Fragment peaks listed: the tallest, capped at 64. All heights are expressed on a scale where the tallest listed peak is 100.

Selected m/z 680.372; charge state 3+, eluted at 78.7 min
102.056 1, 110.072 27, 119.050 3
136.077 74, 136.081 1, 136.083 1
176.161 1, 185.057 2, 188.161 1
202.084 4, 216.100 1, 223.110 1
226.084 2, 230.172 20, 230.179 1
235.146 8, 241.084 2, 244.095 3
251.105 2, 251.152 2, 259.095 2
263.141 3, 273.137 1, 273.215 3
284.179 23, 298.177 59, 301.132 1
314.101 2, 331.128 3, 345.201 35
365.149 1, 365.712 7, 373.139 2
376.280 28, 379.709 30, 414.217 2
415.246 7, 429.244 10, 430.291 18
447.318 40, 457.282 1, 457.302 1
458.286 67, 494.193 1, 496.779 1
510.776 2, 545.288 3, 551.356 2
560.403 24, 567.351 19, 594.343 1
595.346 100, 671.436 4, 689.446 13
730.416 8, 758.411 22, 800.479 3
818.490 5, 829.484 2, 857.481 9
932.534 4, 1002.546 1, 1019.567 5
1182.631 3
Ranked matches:
1. (tmt)-DIHYVYSNEELAK(tmt) | 99%
Modifications: a TMT 6/10/11-plex tag on the N-terminus and a TMT 6/10/11-plex tag on K13
Calculated monoisotopic mass: 2038.0777 Da
Share of listed intensity explained: 92%
Bond coverage: 12 of 12
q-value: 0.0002
Source protein: DNA gyrase subunit B (gyrB, B8FXX0)
Position in protein: 552-564
Taxon: Desulfitobacterium hafniense
Annotation: y1 at 376.280, y2 at 447.318, y3 at 560.403, y4 at 689.446, y5 at 818.490, y6 at 932.534, y7 at 1019.567, y8 at 1182.631, b1 at 345.201, b2 at 458.286, b3 at 595.346, b3^2+ at 298.177, b4 at 758.411, b4^2+ at 379.709, b5 at 857.481, b5^2+ at 429.244, b6^2+ at 510.776, y4-H2O at 671.436, y5-H2O at 800.479, y7-NH3 at 1002.546, b7-H2O^2+ at 545.288, a2 at 430.291, a3 at 567.351, a4 at 730.416, a5 at 829.484, SN internal at 202.084, NE-CO internal at 216.100, YS-CO internal at 223.110, NE-H2O internal at 226.084, YV-CO internal at 235.146, EE-H2O internal at 241.084, NE internal at 244.095, YS internal at 251.105, IH internal at 251.152, EE internal at 259.095, YV internal at 263.141, HY-CO internal at 273.137, HY internal at 301.132, SNE internal at 331.128, YSN internal at 365.149, NEE internal at 373.139, IHY internal at 414.217, YSNE internal at 494.193, Imm-E at 102.056, Imm-H at 110.072, Imm-Y at 136.077, cleaved tag at 230.172

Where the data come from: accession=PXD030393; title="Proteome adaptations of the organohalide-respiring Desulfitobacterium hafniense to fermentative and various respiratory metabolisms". organism=Desulfitobacterium hafniense DCB-2. Recorded for this sample: strain: DCB-2; material: cells; extract: OFF-Gel peptide fraction; fraction: 02. The sample was digested using trypsin. Fragmentation was carried out by HCD, with Orbitrap Fusion Lumos as the instrument.